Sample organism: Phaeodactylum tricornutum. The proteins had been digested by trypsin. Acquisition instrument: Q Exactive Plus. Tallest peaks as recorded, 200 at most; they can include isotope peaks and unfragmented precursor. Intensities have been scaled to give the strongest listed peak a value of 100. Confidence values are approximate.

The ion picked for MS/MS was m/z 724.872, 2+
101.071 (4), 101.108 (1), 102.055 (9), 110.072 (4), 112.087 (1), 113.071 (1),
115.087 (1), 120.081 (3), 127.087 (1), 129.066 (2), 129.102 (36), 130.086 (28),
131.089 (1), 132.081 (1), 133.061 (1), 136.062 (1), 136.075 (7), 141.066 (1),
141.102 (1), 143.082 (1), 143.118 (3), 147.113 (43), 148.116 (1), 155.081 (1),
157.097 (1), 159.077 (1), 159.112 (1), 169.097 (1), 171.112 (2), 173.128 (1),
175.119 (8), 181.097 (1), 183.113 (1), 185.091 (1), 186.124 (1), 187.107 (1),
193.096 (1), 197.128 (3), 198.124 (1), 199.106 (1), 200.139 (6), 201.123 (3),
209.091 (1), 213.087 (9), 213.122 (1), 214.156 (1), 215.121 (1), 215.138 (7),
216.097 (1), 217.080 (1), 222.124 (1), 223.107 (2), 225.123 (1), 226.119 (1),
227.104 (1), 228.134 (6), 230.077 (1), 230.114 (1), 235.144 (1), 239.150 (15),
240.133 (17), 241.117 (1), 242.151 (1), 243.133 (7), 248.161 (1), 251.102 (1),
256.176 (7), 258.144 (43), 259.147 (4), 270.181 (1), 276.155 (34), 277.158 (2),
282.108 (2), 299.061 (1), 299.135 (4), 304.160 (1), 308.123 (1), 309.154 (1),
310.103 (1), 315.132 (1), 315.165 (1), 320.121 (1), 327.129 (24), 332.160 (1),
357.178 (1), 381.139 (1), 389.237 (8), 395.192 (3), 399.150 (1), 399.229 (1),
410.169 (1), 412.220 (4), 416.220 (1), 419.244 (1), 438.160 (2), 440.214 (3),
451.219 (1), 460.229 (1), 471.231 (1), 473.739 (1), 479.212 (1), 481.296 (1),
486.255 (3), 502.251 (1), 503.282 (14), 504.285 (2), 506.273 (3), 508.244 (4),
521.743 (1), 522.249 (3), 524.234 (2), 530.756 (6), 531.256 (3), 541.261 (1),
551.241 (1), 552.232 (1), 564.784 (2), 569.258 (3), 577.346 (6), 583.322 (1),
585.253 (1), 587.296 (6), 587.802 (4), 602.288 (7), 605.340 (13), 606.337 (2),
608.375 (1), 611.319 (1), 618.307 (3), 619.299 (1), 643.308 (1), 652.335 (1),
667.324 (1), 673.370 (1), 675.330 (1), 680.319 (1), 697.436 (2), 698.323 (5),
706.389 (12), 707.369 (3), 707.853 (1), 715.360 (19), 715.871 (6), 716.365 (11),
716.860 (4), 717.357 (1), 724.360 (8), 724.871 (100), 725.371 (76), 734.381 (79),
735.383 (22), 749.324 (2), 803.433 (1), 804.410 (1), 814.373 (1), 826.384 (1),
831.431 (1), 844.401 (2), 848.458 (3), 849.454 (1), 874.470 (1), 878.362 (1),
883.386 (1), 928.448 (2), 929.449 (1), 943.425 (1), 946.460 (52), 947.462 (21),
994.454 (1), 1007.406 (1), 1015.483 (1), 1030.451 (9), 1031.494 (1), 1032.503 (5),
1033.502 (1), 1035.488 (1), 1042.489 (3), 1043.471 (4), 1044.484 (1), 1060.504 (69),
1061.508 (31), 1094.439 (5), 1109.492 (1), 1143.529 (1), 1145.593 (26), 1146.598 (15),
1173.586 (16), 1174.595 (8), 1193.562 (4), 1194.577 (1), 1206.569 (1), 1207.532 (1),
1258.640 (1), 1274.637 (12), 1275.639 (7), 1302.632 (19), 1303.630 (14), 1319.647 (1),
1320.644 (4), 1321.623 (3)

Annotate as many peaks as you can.
147.11 (y1 +K), 276.16 (y2 +E), 389.24 (y3 +I), 503.28 (y4 +N), 618.31 (y5 +D), 715.36 (y6 +P), 844.40 (y7 +E), 1193.56 (y10 +YSV), 675.33 (y11++ +R), 256.18 (b2 +VR), 506.27 (b4 +YS), 605.34 (b5 +V), 734.38 (b6 +E), 831.43 (b7 +P), 416.22 (b7++), 946.46 (b8 +D), 473.74 (b8++), 1060.50 (b9 +N), 530.76 (b9++), 1173.59 (b10 +I), 587.30 (b10++), 1302.63 (b11 +E), 129.10 (y1-H2O), 130.09 (y1-NH3), 258.14 (y2-H2O), 486.26 (y4-NH3), 239.15 (b2-NH3), 928.45 (b8-H2O), 1042.49 (b9-H2O), 1043.47 (b9-NH3), 643.31 (b11-NH3++), 577.35 (a5), 706.39 (a6), 803.43 (a7), 1032.50 (a9), 1145.59 (a10), 1274.64 (a11), 715.87 (prec-H2O++), 724.87 (prec++), 159.11 (int SV-CO), 169.10 (int SV-H2O), 185.09 (int PD-CO), 187.11 (int SV), 199.11 (int EP-CO), 200.14 (int NI-CO), 209.09 (int EP-H2O), 213.09 (int PD), 215.14 (int IE-CO), 223.11 (int YS-CO), 225.12 (int IE-H2O), 227.10 (int EP), 228.13 (int NI), 230.08 (int DN), 243.13 (int IE), 251.10 (int YS), 327.13 (int PDN), 357.18 (int NIE), 440.21 (int PDNI), 479.21 (int YSVE), 569.26 (int PDNIE), 101.11 (imm. K), 102.06 (imm. E), 112.09 (imm. R-NH3), 136.08 (imm. Y), 131.09 (y1-NH3 isotope), 148.12 (y1 isotope), 259.15 (y2-H2O isotope), 277.16 (y2 isotope), 504.29 (y4 isotope), 531.26 (b9++ isotope), 587.80 (b10++ isotope), 716.37 (y6 isotope), 725.37 (prec++ isotope), 735.38 (b6 isotope), 929.45 (b8-H2O isotope), 947.46 (b8 isotope), 1033.50 (a9 isotope), 1061.51 (b9 isotope), 1146.60 (a10 isotope), 1174.60 (b10 isotope), 1275.64 (a11 isotope), 1303.63 (b11 isotope)

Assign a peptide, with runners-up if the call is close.
VRYSVEPDNIEK
Confidence: confident, 99%
Other contenders: none close